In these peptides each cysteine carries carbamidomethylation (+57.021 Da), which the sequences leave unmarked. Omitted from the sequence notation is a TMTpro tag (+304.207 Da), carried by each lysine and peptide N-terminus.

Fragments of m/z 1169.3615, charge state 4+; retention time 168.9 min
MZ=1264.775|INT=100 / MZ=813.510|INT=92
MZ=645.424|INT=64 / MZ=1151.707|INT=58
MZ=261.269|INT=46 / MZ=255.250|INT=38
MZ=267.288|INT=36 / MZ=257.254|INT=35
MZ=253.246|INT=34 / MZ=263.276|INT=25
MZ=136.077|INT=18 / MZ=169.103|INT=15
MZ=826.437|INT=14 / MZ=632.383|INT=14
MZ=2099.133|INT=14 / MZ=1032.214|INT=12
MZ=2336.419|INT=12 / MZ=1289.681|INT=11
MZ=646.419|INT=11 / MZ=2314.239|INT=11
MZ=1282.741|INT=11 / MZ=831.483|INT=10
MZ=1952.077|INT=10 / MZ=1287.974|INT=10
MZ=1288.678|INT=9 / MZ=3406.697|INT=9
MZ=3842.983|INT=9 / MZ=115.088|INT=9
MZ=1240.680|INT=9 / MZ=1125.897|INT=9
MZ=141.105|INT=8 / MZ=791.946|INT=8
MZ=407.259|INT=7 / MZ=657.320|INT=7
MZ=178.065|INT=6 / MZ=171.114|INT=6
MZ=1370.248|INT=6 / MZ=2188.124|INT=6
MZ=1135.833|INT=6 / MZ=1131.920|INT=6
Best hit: KAEEVVPPAMYQFSQYVCQQTGLEMPQLPAPPK
Certainty: fairly confident
Other contenders: none
Modifications: only the fixed ones | Formula: C193[13C]21H336N44[15N]6O59S3 | Mass error: -7.5 ppm | Intensity explained: 49% | Cleavages seen: 9 of 32 | From protein: MICOS complex subunit MIC13 (Micos13, G3HCJ0) | Organism: Cricetulus griseus | Residues whose order the peaks leave open: K1-V6, P7-Q12, S14-Q15, Y16-V17, C18-E24, P26-L28, P29-A30, P31-K33
Matched peaks:
MZ=1264.775|INT=100 = b6 / MZ=813.510|INT=92 = y5
MZ=645.424|INT=64 = y3 / MZ=1151.707|INT=58 = y8
MZ=261.269|INT=46 = none / MZ=255.250|INT=38 = none
MZ=267.288|INT=36 = none / MZ=257.254|INT=35 = none
MZ=253.246|INT=34 = none / MZ=263.276|INT=25 = none
MZ=136.077|INT=18 = Imm-Y / MZ=169.103|INT=15 = none
MZ=826.437|INT=14 = none / MZ=632.383|INT=14 = none
MZ=2099.133|INT=14 = b13 / MZ=1032.214|INT=12 = none
MZ=2336.419|INT=12 = none / MZ=1289.681|INT=11 = none
MZ=646.419|INT=11 = none / MZ=2314.239|INT=11 = b15
MZ=1282.741|INT=11 = y9 / MZ=831.483|INT=10 = none
MZ=1952.077|INT=10 = b12 / MZ=1287.974|INT=10 = none
MZ=1288.678|INT=9 = b17(2+) / MZ=3406.697|INT=9 = none
MZ=3842.983|INT=9 = none / MZ=115.088|INT=9 = none
MZ=1240.680|INT=9 = none / MZ=1125.897|INT=9 = none
MZ=141.105|INT=8 = none / MZ=791.946|INT=8 = none
MZ=407.259|INT=7 = y5(2+) / MZ=657.320|INT=7 = none
MZ=178.065|INT=6 = none / MZ=171.114|INT=6 = int GL
MZ=1370.248|INT=6 = none / MZ=2188.124|INT=6 = none
MZ=1135.833|INT=6 = none / MZ=1131.920|INT=6 = none

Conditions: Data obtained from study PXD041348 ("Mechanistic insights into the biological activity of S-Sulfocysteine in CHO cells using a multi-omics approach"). The sample was sourced from Cricetulus griseus. Conditions of this sample: run type: fraction series; strain: CHO-K1 GS; material: cells; extract: tryptic peptides, high pH reversed-phase fraction; fraction: fraction 4. Proteins were cut into peptides with trypsin. The experiment used timsTOF Pro as its mass spectrometer.